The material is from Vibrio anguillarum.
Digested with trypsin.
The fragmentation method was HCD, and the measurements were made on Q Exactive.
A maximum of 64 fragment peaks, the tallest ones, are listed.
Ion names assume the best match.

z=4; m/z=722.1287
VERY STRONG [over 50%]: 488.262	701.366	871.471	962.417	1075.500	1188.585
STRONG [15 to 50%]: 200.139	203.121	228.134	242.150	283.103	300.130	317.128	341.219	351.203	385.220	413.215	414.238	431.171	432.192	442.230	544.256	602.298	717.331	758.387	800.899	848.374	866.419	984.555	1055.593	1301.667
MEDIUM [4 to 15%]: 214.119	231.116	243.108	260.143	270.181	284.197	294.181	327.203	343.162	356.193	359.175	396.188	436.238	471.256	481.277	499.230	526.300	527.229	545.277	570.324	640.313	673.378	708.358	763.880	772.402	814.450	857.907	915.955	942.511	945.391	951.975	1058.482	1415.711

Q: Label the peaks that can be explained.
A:
- 294.181: y2
- 351.203: y3
- 488.262: y4
- 717.331: y6
- 848.374: y7
- 962.417: y8
- 1075.500: y9
- 1188.585: y10
- 1301.667: y11
- 1415.711: y12
- 708.358: y12^2
- 800.899: y14^2
- 866.419: y15^2
- 915.955: y16^2
- 260.143: b2
- 432.192: b4
- 545.277: b5
- 602.298: b6
- 701.366: b7
- 814.450: b8
- 871.471: b9
- 436.238: b9^2
- 984.555: b10
- 1055.593: b11
- 945.391: y8-NH3
- 1058.482: y9-NH3
- 763.880: y13-NH3^2
- 857.907: y15-NH3^2
- 200.139: int NL-CO
- 203.121: int VM-CO
- 228.134: int NL
- 231.116: int VM
- 242.150: int GLA
- 243.108: int QN
- 270.181: int IGV
- 284.197: int IGL
- 300.130: int GQN
- 317.128: int MGQ
- 327.203: int GVIG
- 341.219: int NLI
- 343.162: int GDIG
- 356.193: int QNL
- 359.175: int LNM
- 413.215: int GQNL
- 414.238: int KGDI
- 431.171: int MGQN

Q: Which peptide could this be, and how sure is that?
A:
- MKGDIGVIGLAVMGQNLILNMNDHGFK (0.99)

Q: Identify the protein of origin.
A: 6-phosphogluconate dehydrogenase, decarboxylating (gnd, A0AAW4ALD8), residues 1 to 27.

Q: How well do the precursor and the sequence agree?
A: m/z calculated: 722.1263. Resulting error: +3.3 ppm.

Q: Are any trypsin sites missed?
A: The sequence shows 1: after K2.